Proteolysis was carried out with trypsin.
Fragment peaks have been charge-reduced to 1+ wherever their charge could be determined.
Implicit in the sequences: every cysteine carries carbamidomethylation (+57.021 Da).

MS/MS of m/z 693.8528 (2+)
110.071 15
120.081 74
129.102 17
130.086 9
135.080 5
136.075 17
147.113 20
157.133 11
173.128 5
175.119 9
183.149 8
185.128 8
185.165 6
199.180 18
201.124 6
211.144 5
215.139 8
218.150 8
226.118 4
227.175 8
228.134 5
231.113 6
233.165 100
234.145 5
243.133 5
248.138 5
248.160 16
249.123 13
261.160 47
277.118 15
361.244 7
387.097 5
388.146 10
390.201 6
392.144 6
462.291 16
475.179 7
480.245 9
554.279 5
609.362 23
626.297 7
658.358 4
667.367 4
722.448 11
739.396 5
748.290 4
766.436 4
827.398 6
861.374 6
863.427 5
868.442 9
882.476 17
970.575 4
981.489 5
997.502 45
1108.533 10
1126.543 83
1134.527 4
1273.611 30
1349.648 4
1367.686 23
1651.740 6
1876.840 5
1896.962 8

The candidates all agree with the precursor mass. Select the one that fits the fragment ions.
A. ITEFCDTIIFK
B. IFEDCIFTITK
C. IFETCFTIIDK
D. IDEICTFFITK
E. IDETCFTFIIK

Choice B (IFEDCIFTITK).

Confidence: 99%
Assignments:
- 120.081: immonium F
- 129.102: y1-H2O
- 130.086: y1-NH3
- 147.113: y1
- 215.139: internal TI
- 231.113: internal FT-H2O
- 233.165: a2
- 248.160: y2
- 249.123: internal FT
- 261.160: b2
- 277.118: internal FE
- 361.244: y3
- 390.201: b3
- 392.144: internal FED
- 462.291: y4
- 609.362: y5
- 722.448: y6
- 882.476: y7
- 997.502: y8
- 1108.533: y9-H2O
- 1126.543: y9
- 1273.611: y10